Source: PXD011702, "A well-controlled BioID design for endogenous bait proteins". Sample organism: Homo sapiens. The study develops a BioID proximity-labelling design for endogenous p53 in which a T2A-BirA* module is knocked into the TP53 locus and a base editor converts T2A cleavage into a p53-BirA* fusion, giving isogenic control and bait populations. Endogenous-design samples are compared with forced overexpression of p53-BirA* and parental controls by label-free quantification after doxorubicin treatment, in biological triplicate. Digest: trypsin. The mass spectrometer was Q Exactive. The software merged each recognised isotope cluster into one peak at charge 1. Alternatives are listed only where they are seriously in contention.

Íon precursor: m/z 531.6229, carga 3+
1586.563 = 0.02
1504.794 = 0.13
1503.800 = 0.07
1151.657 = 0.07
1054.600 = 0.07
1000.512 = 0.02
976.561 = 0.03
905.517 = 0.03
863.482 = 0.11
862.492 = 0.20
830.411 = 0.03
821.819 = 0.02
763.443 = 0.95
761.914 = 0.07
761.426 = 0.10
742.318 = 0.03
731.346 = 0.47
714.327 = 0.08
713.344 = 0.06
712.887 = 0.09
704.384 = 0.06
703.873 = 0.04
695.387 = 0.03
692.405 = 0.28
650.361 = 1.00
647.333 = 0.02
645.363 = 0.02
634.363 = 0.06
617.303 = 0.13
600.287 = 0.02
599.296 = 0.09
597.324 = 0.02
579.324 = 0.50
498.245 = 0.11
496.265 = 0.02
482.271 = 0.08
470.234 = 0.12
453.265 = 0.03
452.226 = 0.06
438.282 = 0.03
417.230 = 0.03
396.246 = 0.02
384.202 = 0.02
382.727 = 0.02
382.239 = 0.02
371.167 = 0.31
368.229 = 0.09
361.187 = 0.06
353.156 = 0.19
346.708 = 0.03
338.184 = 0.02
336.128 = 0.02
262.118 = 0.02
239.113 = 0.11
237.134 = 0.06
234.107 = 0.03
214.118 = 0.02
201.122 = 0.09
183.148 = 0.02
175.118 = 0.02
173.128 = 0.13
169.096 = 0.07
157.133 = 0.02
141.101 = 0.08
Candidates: {"APIRPDIVNFVHTN": "firm"}
Bond coverage: 9 of 13
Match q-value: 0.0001
From protein: Large ribosomal subunit protein uL4 (RPL4, P36578)
Position in protein: 30-43
Species: Homo sapiens
Specificity: one end was not made by the enzyme
Residues the ladder does not order: A1-P2, I3-R4, P5-D6, T13-N14
Peaks accounted for:
1586.563 = 0.02 unknown
1504.794 = 0.13 y13-NH3+
1503.800 = 0.07 y13-H2O+
1151.657 = 0.07 unknown
1054.600 = 0.07 unknown
1000.512 = 0.02 unknown
976.561 = 0.03 b9+
905.517 = 0.03 unknown
863.482 = 0.11 unknown
862.492 = 0.20 unknown
830.411 = 0.03 y7+
821.819 = 0.02 unknown
763.443 = 0.95 b7+
761.914 = 0.07 unknown
761.426 = 0.10 unknown
742.318 = 0.03 unknown
731.346 = 0.47 y6+
714.327 = 0.08 y6-NH3+
713.344 = 0.06 y6-H2O+
712.887 = 0.09 y12++
704.384 = 0.06 unknown
703.873 = 0.04 y12-H2O++
695.387 = 0.03 unknown
692.405 = 0.28 internal-PIRPDI
650.361 = 1.00 b6+
647.333 = 0.02 y11-H2O++
645.363 = 0.02 unknown
634.363 = 0.06 unknown
617.303 = 0.13 y5+
600.287 = 0.02 unknown
599.296 = 0.09 y5-H2O+
597.324 = 0.02 unknown
579.324 = 0.50 internal-PIRPD
498.245 = 0.11 internal-NFVH
496.265 = 0.02 unknown
482.271 = 0.08 internal-IRPD
470.234 = 0.12 y4+
453.265 = 0.03 unknown
452.226 = 0.06 y4-H2O+
438.282 = 0.03 b4+
417.230 = 0.03 unknown
396.246 = 0.02 unknown
384.202 = 0.02 internal-FVH
382.727 = 0.02 unknown
382.239 = 0.02 unknown
371.167 = 0.31 y3+
368.229 = 0.09 unknown
361.187 = 0.06 internal-VNF
353.156 = 0.19 y3-H2O+
346.708 = 0.03 unknown
338.184 = 0.02 internal-VHT
336.128 = 0.02 unknown
262.118 = 0.02 internal-NF
239.113 = 0.11 internal-HT
237.134 = 0.06 internal-VH
234.107 = 0.03 y2+
214.118 = 0.02 internal-VN
201.122 = 0.09 unknown
183.148 = 0.02 unknown
175.118 = 0.02 unknown
173.128 = 0.13 unknown
169.096 = 0.07 b2+
157.133 = 0.02 unknown
141.101 = 0.08 a2+